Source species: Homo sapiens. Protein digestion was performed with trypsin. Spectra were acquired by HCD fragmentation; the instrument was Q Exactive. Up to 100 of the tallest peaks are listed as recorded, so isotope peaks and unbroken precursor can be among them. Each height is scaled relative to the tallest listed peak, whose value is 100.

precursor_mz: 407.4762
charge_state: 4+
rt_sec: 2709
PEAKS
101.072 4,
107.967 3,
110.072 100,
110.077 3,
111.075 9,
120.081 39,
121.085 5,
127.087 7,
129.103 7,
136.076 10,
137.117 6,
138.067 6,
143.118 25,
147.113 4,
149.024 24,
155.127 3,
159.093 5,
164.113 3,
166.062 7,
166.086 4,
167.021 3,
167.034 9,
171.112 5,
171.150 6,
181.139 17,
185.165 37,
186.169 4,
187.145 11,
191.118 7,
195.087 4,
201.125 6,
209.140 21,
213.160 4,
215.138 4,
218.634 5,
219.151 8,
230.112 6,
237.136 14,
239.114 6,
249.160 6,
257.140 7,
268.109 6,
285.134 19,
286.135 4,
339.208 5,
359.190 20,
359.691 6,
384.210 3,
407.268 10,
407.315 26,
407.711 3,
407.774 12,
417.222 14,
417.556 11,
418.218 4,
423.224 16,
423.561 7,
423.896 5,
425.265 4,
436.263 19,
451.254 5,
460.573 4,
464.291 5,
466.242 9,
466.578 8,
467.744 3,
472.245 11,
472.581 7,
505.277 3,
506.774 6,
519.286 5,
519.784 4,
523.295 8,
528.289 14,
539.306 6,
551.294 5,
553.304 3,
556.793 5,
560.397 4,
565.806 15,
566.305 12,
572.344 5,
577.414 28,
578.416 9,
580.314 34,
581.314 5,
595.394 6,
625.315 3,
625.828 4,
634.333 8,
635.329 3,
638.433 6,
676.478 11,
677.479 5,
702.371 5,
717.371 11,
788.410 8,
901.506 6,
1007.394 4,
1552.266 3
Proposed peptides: {"LVFHTQLAHGSPTGR(+6)": "99%"}
Mods: a heavy SILAC label on R15 | Elemental formula: C66[13C]6H113N23O20
Peak assignments: [(101.07, "immonium Q"), (110.07, "immonium H"), (111.08, "immonium H M+1"), (120.08, "immonium F"), (121.09, "immonium F M+1"), (164.11, "y1-NH3"), (181.14, "y1"), (185.17, "a2"), (186.17, "a2 M+1"), (195.09, "HG internal"), (213.16, "b2"), (218.63, "y4++"), (230.11, "TQ internal"), (239.11, "HT internal"), (257.14, "FH-CO internal"), (285.13, "FH internal"), (286.14, "FH internal M+1"), (339.21, "y3"), (359.19, "y7++"), (359.69, "y7++ M+1"), (423.22, "y12+++"), (423.56, "y12+++ M+1"), (423.90, "y12+++ M+2"), (436.26, "y4"), (451.25, "y9++"), (472.25, "y13+++"), (472.58, "y13+++ M+1"), (505.28, "y14+++"), (506.77, "y10-NH3++"), (523.30, "y5"), (556.79, "y11-H2O++"), (565.81, "y11++"), (566.31, "y11++ M+1"), (580.31, "y6"), (581.31, "y6 M+1"), (625.83, "y12-NH3++"), (634.33, "y12++"), (717.37, "y7"), (788.41, "y8"), (901.51, "y9")]